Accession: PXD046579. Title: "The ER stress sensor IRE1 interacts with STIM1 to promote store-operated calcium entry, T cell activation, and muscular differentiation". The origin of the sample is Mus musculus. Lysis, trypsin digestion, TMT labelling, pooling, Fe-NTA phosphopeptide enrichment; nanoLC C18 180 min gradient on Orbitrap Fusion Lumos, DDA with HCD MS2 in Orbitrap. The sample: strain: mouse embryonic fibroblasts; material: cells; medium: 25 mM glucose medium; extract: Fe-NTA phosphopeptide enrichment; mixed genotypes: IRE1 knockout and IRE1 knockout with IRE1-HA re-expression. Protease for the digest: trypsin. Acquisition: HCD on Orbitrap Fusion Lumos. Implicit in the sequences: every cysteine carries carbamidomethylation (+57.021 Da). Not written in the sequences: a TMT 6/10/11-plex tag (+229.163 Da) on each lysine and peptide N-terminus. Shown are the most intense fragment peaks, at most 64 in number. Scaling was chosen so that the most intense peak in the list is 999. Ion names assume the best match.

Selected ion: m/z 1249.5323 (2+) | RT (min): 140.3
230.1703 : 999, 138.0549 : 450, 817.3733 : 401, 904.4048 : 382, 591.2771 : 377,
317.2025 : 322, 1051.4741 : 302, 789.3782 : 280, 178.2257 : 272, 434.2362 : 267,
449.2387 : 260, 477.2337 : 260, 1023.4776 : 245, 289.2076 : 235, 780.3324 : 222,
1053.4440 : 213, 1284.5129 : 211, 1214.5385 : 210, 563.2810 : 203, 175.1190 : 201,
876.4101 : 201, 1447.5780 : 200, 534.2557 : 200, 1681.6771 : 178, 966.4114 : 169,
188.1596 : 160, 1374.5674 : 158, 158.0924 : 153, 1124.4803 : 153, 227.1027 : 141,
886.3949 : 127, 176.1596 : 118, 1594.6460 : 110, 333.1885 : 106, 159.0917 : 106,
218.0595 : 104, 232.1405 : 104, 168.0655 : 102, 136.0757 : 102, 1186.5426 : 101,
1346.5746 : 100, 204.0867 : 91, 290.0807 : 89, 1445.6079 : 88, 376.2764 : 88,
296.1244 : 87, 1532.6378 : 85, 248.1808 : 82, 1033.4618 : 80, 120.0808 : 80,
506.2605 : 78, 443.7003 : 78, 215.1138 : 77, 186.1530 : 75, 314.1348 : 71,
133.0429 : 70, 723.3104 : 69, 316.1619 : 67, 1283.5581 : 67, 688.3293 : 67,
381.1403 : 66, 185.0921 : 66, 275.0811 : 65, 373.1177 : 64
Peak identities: {"y1": 175.1190, "y2": 232.1405, "y3": 333.1885, "y4": 434.2362, "y5": 563.2810, "y6": 723.3104, "y7": 780.3324, "y8": 966.4114, "y9": 1053.4440, "y10": 1124.4803, "y11": 1284.5129, "y12": 1447.5780, "y13": 1594.6460, "y14": 1681.6771, "b1": 317.2025, "b2": 477.2337, "b3": 534.2557, "b4": 591.2771, "b5": 688.3293, "b6": 817.3733, "b7": 904.4048, "b8": 1051.4741, "b9": 1214.5385, "b10": 1374.5674, "b11": 1445.6079, "b12": 1532.6378, "y1-NH3": 158.0924, "y2-NH3": 215.1138, "y3-NH3": 316.1619, "b7-H2O": 886.3949, "b8-H2O": 1033.4618, "a1": 289.2076, "a2": 449.2387, "a3": 506.2605, "a6": 789.3782, "a7": 876.4101, "a8": 1023.4776, "a9": 1186.5426, "a10": 1346.5746, "CG internal": 218.0595, "PE internal": 227.1027, "CGG internal": 275.0811, "CE internal": 290.0807, "PES-H2O internal": 296.1244, "PES internal": 314.1348, "imm F": 120.0808, "imm C(cam)": 133.0429, "imm Y": 136.0757, "imm W": 159.0917, "tag ion": 230.1703}
Potential peptides: {"SCGGPESFYCASWGCETTGR": "90%"}
Calculated monoisotopic mass: 2497.0300 Da
Precursor mass error: +8.0 ppm
Matched intensity: 84%
Bonds covered: 19 of 19
Residues whose order the peaks leave open: none